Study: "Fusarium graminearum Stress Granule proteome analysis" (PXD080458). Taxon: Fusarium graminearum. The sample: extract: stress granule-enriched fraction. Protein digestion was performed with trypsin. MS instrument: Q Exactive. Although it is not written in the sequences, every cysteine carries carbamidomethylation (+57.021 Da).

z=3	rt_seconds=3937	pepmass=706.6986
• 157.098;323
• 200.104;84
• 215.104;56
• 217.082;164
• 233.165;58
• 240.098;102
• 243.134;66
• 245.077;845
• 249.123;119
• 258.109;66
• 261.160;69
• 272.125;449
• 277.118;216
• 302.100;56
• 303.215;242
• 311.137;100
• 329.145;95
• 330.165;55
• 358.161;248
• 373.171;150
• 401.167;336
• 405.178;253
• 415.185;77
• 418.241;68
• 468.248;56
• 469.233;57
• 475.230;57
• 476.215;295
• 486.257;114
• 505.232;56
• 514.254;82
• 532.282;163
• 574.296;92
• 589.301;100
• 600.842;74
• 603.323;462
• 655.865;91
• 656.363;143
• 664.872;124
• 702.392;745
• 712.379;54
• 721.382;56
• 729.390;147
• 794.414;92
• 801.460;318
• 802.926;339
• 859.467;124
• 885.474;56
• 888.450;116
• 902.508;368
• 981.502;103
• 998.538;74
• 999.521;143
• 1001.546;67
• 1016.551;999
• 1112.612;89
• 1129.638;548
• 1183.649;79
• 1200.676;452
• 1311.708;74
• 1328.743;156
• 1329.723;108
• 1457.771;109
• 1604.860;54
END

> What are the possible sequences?
GVDEIFEQAINTVVANDRK
Confidence: 99%
Not ruled out: none found

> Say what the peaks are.
mz,ion
303.215,y2+ +RK
418.241,y3+ +D
532.282,y4+ +N
603.323,y5+ +A
702.392,y6+ +V
801.460,y7+ +V
902.508,y8+ +T
1016.551,y9+ +N
1129.638,y10+ +I
1200.676,y11+ +A
600.842,y11++
1328.743,y12+ +Q
664.872,y12++
1457.771,y13+ +E
729.390,y13++
802.926,y14++ +F
859.467,y15++ +I
981.502,y17++ +DE
157.098,b2+ +GV
272.125,b3+ +D
401.167,b4+ +E
514.254,b5+ +I
885.474,y8-NH3+
998.538,y9-H2O+
999.521,y9-NH3+
1112.612,y10-NH3+
1183.649,y11-NH3+
1311.708,y12-NH3+
655.865,y12-H2O++
656.363,y12-NH3++
794.414,y14-NH3++
373.171,a4+
486.257,a5+
200.104,internal QA
215.104,internal VD
217.082,internal DE-CO
233.165,internal IF-CO
240.098,internal EQ-H2O
243.134,internal EI
245.077,internal DE
249.123,internal FE-CO
258.109,internal EQ
261.160,internal IF
277.118,internal FE
311.137,internal EQA-H2O
329.145,internal EQA
358.161,internal DEI
405.178,internal FEQ
476.215,internal FEQA
505.232,internal DEIF